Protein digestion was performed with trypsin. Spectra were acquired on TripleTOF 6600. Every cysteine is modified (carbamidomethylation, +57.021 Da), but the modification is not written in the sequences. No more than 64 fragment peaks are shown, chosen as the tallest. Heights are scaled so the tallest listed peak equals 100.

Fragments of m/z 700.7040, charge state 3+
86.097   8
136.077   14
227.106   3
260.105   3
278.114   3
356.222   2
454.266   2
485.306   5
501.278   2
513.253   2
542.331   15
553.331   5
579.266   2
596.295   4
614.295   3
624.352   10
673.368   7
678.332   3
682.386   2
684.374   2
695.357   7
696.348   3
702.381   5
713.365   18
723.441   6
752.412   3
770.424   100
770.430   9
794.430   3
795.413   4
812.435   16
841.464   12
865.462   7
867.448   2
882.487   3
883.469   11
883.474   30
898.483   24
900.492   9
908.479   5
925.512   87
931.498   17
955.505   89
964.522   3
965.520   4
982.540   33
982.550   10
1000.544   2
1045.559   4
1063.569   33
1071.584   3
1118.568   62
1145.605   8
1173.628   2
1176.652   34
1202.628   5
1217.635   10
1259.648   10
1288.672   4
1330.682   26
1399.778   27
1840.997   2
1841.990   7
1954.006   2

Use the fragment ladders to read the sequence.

The neutral mass of the precursor (m/z 700.7040, 3+) is 2099.090 Da.

For the y series, read from the C-terminus and start from water plus a proton (19.018):
y? 485.306: +466.288 = an unassigned stretch
y? 542.331: +57.025 = G
y? 673.368: +131.037 = M
y? 770.424: +97.056 = P
y? 841.464: +71.040 = A
y? 898.483: +57.019 = G
y? 955.505: +57.022 = G
y? 1118.568: +163.063 = Y
y? 1217.635: +99.067 = V
y? 1288.672: +71.037 = A
y? 1840.997: +552.325 = an unassigned stretch
Remainder from the last y ion to MH+: 259.10 = a gap that fits C(+57.02) + V, or M + Q (order open)

b-ion series, N-terminus onward, starting at 1.007 (a proton):
b2 260.105: +259.098 = a gap that fits C(+57.02) + V, or M + Q (order open)
b? 513.253: +253.148 = a gap that fits P + R (order open)
b? 614.295: +101.042 = T
b? 713.365: +99.070 = V
b? 812.435: +99.070 = V
b? 883.469: +71.034 = A
b? 982.540: +99.071 = V
b? 1145.605: +163.065 = Y
b? 1202.628: +57.023 = G
b? 1259.648: +57.020 = G
b? 1330.682: +71.034 = A
b? 1954.006: +623.324 = an unassigned stretch
From the end of the b ladder to the whole peptide (MH+, less water): 128.08 = K

The complement of y 485.306 lies 338.21 from b 1954.006: an unassigned stretch

Reading, N- to C-terminus: [259.098][253.148]TVVAVYGGAPMG[338.21]K (unresolved stretches are given as masses).

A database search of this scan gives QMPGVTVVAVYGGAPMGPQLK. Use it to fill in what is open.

QM accounts for the 259.098 gap (calc. 259.099).
PGV accounts for the 253.148 gap (calc. 253.143).
PQL accounts for the 338.21 gap (calc. 338.195).
Total: 2099.091 Da calculated, 2099.090 Da from the precursor.

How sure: 99%
Ion assignments: 86.097 imm. L/I; 136.077 imm. Y; 260.105 b2; 278.114 int YGG; 454.266 int PGVTV; 485.306 y4; 513.253 b5; 542.331 y5; 553.331 int PGVTVV; 614.295 b6; 673.368 y6; 695.357 b7-H2O; 696.348 b7-NH3; 713.365 b7; 770.424 y7; 794.430 y16²⁺; 795.413 b8-NH3; 812.435 b8; 841.464 y8; 865.462 b9-H2O; 883.469 b9; 898.483 y9; 955.505 y10; 964.522 b10-H2O; 965.520 b10-NH3; 982.540 b10; 1118.568 y11; 1145.605 b11; 1202.628 b12; 1217.635 y12; 1259.648 b13; 1288.672 y13; 1330.682 b14; 1840.997 y19; 1954.006 b20